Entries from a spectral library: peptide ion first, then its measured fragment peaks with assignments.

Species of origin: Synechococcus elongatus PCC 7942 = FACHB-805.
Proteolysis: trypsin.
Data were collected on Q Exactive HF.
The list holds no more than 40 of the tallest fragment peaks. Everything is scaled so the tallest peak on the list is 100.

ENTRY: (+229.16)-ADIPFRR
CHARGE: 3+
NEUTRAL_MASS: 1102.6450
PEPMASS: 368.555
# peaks
110.072 (19)
112.087 (10) imm R-NH3
115.087 (5)
116.071 (5)
120.081 (8) imm F
143.118 (6)
158.093 (6) y1-NH3
175.119 (51) y1
175.125 (18)
183.149 (4)
211.726 (7)
211.734 (5)
217.134 (5)
217.172 (6)
230.170 (23) intact tag
248.181 (27)
273.212 (5) a1
274.723 (6)
279.661 (15) y4-NH3²⁺
287.150 (3)
288.174 (47) y4²⁺
301.207 (16) b1
314.194 (3) y2-NH3
322.188 (8)
344.250 (11)
344.716 (45) y5²⁺
401.230 (6) int. PFR
415.231 (4)
416.234 (100) b2
418.257 (4)
419.240 (9)
461.262 (16) y3-NH3
474.282 (6)
478.289 (5) y3
515.309 (6)
529.319 (11) b3
532.325 (5)
533.320 (4)
558.315 (26) y4-NH3
575.342 (11) y4
Est. probability: 99%

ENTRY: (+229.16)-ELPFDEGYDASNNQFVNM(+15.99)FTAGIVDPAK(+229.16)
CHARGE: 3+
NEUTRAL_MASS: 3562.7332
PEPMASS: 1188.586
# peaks
120.081 (4) imm F
136.076 (6) imm Y
175.119 (4)
181.061 (3)
230.170 (20) intact tag
243.109 (3) int. NQ
248.181 (4)
258.145 (3)
262.086 (9) int. NM(+15.99)
286.140 (3)
301.244 (2)
329.239 (4)
331.218 (4) a1
359.213 (15) b1
376.276 (27) y1
409.155 (2) int. NM(+15.99)F
444.302 (4) a2
447.313 (4) y2
472.297 (24) b2
543.363 (4)
544.366 (100) y3
614.278 (4)
659.393 (18) y4
716.418 (7) b4
758.461 (14) y5
831.445 (18) b5
871.546 (3) y6
905.410 (2)
928.567 (13) y7
960.488 (7) b6
999.604 (6) y8
1017.509 (7) b7
1100.652 (5) y9
1152.577 (3) a8
1180.573 (6) b8
1237.663 (3)
1247.720 (3) y10
1295.599 (11) b9
1366.637 (7) b10
1453.666 (2) b11
Est. probability: 99%

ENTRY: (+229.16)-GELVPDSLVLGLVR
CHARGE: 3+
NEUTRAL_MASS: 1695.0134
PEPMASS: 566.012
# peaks
144.066 (10)
157.134 (10)
158.093 (10) y1-NH3
172.061 (54)
173.129 (9) int. SL-CO
175.119 (46) y1
185.092 (14) int. PD-CO
185.165 (9)
201.124 (8) int. SL
213.087 (30) int. PD
230.170 (11) intact tag
243.098 (61)
243.134 (9) int. EL
257.161 (12) y2-NH3
270.181 (8) int. VLG
282.109 (30) int. PDS-H2O
300.119 (28) int. PDS
356.182 (12)
367.198 (9)
388.240 (11) a2
416.234 (69) b2
444.293 (55) y4
462.267 (15)
501.324 (22) a3
529.319 (100) b3
557.377 (53) y5
575.351 (11) y11-H2O²⁺
600.392 (19) a4
628.387 (99) b4
646.389 (22)
656.446 (38) y6
769.530 (8) y7
775.431 (23)
776.434 (27)
840.467 (11) b6
856.562 (20) y8
909.489 (15) b7-H2O
927.499 (16) b7
971.589 (13) y9
1068.642 (13) y10
Est. probability: 99%

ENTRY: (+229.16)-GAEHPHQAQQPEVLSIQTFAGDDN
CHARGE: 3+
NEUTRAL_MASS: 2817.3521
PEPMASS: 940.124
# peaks
120.081 (28) imm F
133.061 (20) y1
212.103 (19) int. QT-H2O
219.113 (8) int. FA
221.129 (13) int. TF-CO
227.103 (24) int. PE
230.114 (9) int. QT
230.170 (9) intact tag
231.061 (15) y2-NH3
244.093 (11) int. AGD
248.088 (23) y2
249.124 (12) int. TF
288.083 (15) int. GDD
326.171 (23) int. PEV
359.120 (22) int. AGDD
415.727 (13)
420.136 (8) y4
429.725 (12) b6²⁺
487.272 (25) b3
491.174 (15) y5
493.754 (25) b7²⁺
513.922 (13)
529.273 (19) b8²⁺
579.304 (9)
593.303 (35) b9²⁺
596.336 (15) a4
601.815 (13)
624.330 (61) b4
643.334 (13)
657.331 (100) b10²⁺
690.332 (9) int. PHQAQQ
770.379 (59) b12²⁺
805.916 (12)
819.913 (39) b13²⁺
858.442 (15) b6
876.455 (16) b14²⁺
910.966 (34) b15-H2O²⁺
986.501 (12) b7
1185.597 (11) b9
1313.656 (17) b10
Est. probability: 99%